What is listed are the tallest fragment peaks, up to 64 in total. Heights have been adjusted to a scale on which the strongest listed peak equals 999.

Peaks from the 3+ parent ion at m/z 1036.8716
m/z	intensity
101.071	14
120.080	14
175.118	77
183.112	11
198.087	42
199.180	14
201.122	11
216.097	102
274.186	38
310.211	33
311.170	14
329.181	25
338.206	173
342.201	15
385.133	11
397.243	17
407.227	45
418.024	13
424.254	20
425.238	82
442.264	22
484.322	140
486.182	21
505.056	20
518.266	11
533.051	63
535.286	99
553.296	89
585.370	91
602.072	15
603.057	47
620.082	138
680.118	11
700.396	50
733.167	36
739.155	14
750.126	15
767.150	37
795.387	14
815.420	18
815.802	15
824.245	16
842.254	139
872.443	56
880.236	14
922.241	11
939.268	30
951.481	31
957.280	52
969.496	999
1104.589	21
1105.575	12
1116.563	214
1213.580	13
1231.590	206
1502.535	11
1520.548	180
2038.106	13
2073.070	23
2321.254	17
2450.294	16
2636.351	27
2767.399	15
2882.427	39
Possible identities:
1. LIDMGEEIGLATVYRVLNQFDDAGIVTR, probability 0.90
PTMs: none; Chemical formula: C137H222N36O44S; Error: -1.0 ppm; Share of listed intensity explained: 8%; Backbone bonds with an ion: 7 of 27; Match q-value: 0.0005; Species: Escherichia coli
What each peak is: imm(Q) (101.071), imm(F) (120.080), y1 (175.118), a2 (199.180), b3 (342.201), b16-17(2+) (872.443), y20(2+) (1104.589), y21 (2321.254), y22 (2450.294), y24 (2636.351), y25 (2767.399), y26 (2882.427)

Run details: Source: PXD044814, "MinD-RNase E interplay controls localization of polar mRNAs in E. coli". The sample was taken from Escherichia coli. Sample conditions: strain: chi1488 (minicell-producing); material: minicells (cell poles); extract: anti-GFP pull-down of MS2-GFP-bound RNA, on-bead tryptic digest. The peptides come from proteins digested with trypsin. Recorded on Q Exactive Plus. Note that fragments of known charge are reported as if singly charged.